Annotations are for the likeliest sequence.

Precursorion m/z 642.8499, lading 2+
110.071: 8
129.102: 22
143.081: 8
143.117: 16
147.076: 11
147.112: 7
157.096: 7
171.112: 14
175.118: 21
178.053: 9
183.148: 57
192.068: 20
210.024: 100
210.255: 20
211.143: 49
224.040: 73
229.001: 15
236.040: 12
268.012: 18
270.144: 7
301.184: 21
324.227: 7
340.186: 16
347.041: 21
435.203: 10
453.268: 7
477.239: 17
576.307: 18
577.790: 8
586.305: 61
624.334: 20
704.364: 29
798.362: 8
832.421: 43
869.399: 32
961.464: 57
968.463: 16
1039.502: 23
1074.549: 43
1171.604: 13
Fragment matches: 175.118 = y1, 183.148 = a2, 211.143 = b2, 324.227 = b3, 340.186 = int. PLE, 453.268 = b4, 477.239 = y4, 576.307 = y5, 577.790 = y10-NH3^2, 586.305 = y10^2, 704.364 = y6, 832.421 = y7, 961.464 = y8, 1074.549 = y9, 1171.604 = y10
Assignment: LPLEQQVNSTR
Estimated probability: 99%
Modified residues: none; Molecular formula: C54H93N17O19; Calculated monoisotopic mass: 1283.6834 Da; Precursor neutral mass: 1283.685 Da; Residues whose order the peaks leave open: N8-T10

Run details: The protease used was trypsin. MS used: Q Exactive HF.